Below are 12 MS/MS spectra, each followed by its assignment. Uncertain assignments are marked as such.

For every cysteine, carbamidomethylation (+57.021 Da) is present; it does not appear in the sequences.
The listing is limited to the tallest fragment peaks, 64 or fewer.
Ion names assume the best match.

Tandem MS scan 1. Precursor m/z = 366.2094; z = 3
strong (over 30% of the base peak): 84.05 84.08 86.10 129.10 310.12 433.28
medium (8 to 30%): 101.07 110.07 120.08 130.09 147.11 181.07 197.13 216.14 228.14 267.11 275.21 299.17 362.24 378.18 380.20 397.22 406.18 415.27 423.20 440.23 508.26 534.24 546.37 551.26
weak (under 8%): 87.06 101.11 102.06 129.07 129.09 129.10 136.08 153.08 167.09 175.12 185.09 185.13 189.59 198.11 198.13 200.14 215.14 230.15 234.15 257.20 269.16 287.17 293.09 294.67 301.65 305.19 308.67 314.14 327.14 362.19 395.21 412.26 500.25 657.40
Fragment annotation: nothing assigned
Sequences that fit: unidentified

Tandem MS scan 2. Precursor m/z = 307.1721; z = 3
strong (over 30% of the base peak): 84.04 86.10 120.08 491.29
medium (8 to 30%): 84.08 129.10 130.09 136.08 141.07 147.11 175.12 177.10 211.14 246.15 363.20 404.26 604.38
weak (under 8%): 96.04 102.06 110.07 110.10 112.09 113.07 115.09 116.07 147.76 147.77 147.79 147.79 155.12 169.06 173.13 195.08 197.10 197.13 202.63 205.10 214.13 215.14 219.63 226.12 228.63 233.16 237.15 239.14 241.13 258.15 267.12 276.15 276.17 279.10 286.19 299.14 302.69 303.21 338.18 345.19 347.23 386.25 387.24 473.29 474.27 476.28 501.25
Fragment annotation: nothing assigned
Sequences that fit: unidentified

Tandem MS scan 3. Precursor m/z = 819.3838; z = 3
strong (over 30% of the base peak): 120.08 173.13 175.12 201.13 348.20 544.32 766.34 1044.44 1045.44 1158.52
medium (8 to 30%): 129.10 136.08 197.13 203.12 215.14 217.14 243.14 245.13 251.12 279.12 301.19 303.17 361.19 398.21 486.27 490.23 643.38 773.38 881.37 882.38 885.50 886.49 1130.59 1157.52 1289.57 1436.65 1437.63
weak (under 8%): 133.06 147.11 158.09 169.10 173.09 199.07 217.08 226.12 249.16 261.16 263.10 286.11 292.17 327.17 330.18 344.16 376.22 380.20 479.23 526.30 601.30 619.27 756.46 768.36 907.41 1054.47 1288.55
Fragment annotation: nothing assigned
Sequences that fit: none found

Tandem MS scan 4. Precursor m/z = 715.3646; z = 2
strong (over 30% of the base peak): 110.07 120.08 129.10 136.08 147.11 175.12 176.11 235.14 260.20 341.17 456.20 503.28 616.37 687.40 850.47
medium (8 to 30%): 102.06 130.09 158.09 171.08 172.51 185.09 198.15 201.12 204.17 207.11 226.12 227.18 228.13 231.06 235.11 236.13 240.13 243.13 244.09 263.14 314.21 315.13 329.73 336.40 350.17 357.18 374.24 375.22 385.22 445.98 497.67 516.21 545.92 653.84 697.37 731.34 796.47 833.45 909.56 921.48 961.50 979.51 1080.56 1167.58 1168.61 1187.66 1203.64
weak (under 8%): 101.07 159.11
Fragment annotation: 101.07 = imm(Q), 120.08 = imm(F), 129.10 = y1-H2O+, 130.09 = y1-NH3+, 147.11 = y1+, 226.12 = b2-NH3+, 260.20 = y2+, 357.18 = int. QDI, 375.22 = y3+, 503.28 = b4+, 1168.61 = y9-H2O+
Sequences that fit: {"KNFINKT(ph)QDIK via the M+1 peak": "possible, 45%", "KN(deam)FINKT(ph)QDIK": "unlikely, 20%", "KNFINKT(ph)Q(deam)DIK": "unlikely, 15%", "KNFIN(deam)KT(ph)QDIK": "unlikely, 10%"}

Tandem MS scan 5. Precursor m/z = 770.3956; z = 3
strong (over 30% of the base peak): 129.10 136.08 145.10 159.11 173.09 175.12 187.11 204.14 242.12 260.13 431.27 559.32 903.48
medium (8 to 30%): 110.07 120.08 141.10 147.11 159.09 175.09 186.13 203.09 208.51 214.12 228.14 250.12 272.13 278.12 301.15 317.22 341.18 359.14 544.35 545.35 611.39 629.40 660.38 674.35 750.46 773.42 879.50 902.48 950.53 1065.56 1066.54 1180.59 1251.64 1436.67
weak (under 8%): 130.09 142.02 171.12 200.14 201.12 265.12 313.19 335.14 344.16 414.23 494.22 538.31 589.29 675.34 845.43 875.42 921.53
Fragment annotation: nothing assigned
Sequences that fit: unidentified

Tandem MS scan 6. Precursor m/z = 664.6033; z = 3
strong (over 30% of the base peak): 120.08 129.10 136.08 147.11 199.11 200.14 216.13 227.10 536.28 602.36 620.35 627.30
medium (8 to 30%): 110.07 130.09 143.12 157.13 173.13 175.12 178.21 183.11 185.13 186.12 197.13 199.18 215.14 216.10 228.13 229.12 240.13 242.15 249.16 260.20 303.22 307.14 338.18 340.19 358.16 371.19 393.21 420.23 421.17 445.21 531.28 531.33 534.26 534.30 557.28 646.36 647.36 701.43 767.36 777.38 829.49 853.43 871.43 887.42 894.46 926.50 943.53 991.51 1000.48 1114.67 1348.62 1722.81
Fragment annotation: nothing assigned
Sequences that fit: none found

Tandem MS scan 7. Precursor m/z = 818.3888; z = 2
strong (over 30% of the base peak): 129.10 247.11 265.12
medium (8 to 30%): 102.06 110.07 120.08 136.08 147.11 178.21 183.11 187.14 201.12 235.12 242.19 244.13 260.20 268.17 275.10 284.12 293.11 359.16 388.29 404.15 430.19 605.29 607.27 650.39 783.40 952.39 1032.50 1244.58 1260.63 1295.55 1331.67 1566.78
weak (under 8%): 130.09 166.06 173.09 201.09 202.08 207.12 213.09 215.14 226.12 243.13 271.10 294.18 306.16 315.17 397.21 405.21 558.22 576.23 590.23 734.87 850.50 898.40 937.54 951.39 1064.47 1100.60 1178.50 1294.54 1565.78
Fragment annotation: nothing assigned
Sequences that fit: no reliable match

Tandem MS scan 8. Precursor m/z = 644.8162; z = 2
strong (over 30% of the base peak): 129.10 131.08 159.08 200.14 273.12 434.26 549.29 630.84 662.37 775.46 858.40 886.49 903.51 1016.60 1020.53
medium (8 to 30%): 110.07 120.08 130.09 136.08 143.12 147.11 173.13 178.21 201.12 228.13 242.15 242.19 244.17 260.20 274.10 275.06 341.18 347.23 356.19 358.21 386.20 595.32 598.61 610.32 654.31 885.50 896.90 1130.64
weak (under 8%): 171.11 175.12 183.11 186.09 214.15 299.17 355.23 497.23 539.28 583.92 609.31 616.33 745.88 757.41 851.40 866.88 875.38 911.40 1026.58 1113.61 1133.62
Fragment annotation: 129.10 = y1-H2O+, 130.09 = y1-NH3+, 147.11 = y1+, 242.19 = y2-H2O+, 260.20 = y2+, 347.23 = y3+, 434.26 = y4+, 549.29 = y5+, 662.37 = y6+
Sequences that fit: {"(ac)-VMLAS(ph)LDSSIK via the M+3 peak": "confident, 99%"}
Formula: C52H93N12O21PS; Calculated monoisotopic mass: 1284.6037 Da

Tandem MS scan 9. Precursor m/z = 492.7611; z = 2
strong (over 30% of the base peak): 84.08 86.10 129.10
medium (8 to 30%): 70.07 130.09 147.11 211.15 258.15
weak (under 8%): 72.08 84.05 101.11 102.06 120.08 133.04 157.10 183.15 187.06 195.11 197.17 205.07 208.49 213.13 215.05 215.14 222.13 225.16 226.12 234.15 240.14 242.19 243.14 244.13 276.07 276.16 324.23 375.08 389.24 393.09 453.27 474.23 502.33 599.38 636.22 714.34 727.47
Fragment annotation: nothing assigned
Sequences that fit: unknown

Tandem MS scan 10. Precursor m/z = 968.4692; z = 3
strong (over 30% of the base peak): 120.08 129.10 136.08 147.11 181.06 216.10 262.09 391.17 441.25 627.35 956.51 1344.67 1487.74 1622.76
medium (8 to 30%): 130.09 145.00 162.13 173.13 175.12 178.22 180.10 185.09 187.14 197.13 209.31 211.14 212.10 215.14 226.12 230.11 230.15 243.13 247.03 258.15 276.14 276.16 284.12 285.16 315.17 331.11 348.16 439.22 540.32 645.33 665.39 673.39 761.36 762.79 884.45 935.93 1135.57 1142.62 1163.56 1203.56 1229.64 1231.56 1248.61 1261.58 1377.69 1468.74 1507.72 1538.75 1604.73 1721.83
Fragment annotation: nothing assigned
Sequences that fit: unidentified

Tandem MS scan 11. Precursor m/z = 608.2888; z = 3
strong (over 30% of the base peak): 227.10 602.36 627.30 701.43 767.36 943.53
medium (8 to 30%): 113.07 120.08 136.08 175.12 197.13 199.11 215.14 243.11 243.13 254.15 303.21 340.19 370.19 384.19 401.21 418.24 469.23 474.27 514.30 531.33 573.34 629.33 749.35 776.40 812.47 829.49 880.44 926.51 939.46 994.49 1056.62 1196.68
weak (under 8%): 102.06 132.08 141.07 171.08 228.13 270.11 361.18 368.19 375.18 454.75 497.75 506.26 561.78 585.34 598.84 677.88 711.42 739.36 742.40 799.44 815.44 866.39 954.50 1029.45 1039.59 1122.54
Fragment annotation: nothing assigned
Sequences that fit: unknown

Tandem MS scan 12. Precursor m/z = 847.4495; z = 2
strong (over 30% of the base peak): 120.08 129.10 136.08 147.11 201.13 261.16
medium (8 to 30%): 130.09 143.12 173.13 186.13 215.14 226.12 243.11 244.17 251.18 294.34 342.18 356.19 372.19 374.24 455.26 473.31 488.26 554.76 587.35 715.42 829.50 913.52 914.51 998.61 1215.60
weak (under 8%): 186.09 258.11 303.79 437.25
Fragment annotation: nothing assigned
Sequences that fit: unidentified

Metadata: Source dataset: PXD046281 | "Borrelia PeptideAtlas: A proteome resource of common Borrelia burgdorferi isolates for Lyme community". The sample analysed here came from Borreliella burgdorferi. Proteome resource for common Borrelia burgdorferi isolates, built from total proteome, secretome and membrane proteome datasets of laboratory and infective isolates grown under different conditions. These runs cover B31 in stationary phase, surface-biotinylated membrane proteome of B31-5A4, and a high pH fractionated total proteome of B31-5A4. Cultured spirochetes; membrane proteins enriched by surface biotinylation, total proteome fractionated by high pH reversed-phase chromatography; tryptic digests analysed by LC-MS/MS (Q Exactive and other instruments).